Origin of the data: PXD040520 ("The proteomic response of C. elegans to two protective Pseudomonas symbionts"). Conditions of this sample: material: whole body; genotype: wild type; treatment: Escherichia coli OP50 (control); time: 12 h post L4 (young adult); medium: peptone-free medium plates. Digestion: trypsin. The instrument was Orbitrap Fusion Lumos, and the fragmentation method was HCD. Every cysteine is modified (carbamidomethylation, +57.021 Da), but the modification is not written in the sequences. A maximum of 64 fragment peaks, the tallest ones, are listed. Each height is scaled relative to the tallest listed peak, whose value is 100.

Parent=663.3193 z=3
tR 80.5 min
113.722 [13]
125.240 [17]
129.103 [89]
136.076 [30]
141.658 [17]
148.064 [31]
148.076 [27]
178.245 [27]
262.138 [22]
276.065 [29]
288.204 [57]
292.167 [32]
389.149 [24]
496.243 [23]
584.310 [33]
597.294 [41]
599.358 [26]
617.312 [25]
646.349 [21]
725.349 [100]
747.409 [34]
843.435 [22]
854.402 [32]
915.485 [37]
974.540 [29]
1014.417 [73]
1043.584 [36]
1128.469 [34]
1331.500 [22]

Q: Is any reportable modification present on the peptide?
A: No, there is none to report.

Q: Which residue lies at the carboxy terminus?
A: It is lysine (K).

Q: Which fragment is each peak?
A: y2 262.14, y4 496.24, y5 597.29, y7 725.35, y8 854.40, y9 1014.42, y10 1128.47, b2 292.17, b6 646.35, b7 747.41, b9 974.54, y1-H2O 129.10, Imm-Y 136.08

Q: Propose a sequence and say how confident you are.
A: YKPGSITINCEGATSFDK [near certain, 99%]

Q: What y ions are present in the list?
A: y2, y4, y5, y7, y8, y9 and y10.

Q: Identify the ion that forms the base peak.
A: m/z: 725.349 | Ion: y7 | Description: the last 7 residues (GATSFDK), charge 1+